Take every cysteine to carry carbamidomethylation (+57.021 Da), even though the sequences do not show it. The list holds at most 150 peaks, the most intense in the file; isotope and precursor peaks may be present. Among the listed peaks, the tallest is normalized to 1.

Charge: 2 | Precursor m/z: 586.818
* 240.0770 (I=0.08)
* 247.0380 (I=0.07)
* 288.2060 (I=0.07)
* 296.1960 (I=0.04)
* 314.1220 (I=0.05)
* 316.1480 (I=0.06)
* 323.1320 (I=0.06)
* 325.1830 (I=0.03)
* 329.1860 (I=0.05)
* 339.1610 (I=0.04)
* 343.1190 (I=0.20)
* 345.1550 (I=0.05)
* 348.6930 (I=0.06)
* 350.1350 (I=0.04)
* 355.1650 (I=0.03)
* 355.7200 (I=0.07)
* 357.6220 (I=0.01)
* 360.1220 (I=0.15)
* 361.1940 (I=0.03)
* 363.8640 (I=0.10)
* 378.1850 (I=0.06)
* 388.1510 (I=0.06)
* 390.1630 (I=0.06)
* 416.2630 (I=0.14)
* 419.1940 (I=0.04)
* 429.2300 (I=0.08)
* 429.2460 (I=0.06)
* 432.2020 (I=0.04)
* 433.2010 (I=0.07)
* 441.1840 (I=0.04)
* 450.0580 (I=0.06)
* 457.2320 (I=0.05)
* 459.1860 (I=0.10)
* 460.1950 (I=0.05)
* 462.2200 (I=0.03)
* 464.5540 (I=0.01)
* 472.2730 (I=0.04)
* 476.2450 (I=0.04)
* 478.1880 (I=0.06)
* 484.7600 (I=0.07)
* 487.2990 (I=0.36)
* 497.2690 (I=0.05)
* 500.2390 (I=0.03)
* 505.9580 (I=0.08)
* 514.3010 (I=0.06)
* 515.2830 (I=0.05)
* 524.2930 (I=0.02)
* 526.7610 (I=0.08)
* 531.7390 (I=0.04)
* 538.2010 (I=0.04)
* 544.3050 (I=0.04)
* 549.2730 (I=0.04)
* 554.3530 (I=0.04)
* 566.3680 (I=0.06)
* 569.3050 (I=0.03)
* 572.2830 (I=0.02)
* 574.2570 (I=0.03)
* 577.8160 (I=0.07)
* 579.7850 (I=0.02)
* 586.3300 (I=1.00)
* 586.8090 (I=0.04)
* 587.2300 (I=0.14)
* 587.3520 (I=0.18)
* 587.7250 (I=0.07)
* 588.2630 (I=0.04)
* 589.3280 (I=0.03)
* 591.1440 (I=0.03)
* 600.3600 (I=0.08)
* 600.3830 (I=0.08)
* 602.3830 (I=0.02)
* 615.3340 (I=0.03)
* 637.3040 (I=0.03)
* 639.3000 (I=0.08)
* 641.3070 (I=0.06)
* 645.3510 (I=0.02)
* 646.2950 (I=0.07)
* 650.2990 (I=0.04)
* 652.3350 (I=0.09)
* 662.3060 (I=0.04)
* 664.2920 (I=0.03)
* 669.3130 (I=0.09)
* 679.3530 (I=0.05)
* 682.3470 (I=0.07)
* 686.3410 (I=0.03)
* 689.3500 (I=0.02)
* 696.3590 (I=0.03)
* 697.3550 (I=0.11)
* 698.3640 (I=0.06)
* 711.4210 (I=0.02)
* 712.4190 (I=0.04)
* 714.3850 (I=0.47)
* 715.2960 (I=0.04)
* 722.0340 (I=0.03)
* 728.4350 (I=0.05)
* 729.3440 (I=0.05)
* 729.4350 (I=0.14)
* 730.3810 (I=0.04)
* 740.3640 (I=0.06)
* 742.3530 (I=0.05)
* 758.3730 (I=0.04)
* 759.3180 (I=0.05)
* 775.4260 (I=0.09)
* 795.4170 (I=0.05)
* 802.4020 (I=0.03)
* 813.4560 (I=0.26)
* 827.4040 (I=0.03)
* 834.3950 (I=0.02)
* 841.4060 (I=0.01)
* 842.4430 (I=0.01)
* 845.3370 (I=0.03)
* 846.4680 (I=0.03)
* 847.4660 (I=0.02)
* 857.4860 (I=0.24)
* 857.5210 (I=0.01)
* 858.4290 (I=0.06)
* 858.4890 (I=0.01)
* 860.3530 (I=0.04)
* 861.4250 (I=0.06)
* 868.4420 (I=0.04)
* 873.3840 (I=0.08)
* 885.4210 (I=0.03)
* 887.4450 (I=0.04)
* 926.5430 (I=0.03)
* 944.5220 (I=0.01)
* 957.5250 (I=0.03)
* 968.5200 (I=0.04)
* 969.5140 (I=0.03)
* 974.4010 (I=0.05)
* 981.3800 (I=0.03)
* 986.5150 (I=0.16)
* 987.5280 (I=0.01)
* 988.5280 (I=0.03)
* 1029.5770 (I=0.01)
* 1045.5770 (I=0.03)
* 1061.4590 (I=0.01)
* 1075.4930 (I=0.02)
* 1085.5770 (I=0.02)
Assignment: SVEEQLAQLR
Reliability: 99%
Matched intensity: 18%; Specificity: one end was not made by the enzyme
Fragment ions: y2 at 288.21; b3 at 316.15; y3 at 416.26; y7++ at 429.25; y8-H2O++ at 484.76; y4 at 487.30; int EEQL at 500.24; p-H2O++ at 577.82; y5 at 600.38; b6-NH3 at 669.31; b6 at 686.34; y6-NH3 at 711.42; y6 at 728.44; y7 at 857.49; y7 13C at 858.49; b8 at 885.42; y8-H2O at 968.52; y8 at 986.52; y9 at 1085.58

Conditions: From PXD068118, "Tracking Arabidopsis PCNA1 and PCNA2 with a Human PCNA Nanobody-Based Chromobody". The sample under study is from Arabidopsis thaliana. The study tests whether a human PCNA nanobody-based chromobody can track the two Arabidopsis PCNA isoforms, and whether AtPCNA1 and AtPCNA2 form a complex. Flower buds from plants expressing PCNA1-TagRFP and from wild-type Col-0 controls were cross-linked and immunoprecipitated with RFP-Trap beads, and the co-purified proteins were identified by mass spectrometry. Experimental condition: material: flower buds; treatment: pull-down with RFP-Trap; extract: formaldehyde cross-linked RFP-Trap immunoprecipitate. Digestion of the proteins employed trypsin. Acquisition was done on timsTOF Pro 2.